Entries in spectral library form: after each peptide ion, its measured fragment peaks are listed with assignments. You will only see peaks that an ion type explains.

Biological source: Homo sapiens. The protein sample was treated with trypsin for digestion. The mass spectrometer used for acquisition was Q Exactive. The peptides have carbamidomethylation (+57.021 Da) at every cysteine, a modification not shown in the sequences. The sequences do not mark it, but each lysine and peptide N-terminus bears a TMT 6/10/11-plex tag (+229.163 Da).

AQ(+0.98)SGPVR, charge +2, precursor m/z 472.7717
112.087:7 imm(R-NH3)
158.092:14 y1-NH3
175.119:54 y1
230.170:43 whole tag
273.212:9 a1
301.206:11 b1
354.213:17 y3-NH3
402.255:5 a2
411.235:10 y4-NH3
428.262:6 y4
430.249:17 b2
489.286:6 a3
499.271:5 b3-H2O
515.293:21 y5
517.282:17 b3
546.308:9 a4
556.292:9 b4-H2O
574.303:100 b4
644.334:8 y6
671.354:7 b5
Certainty: secure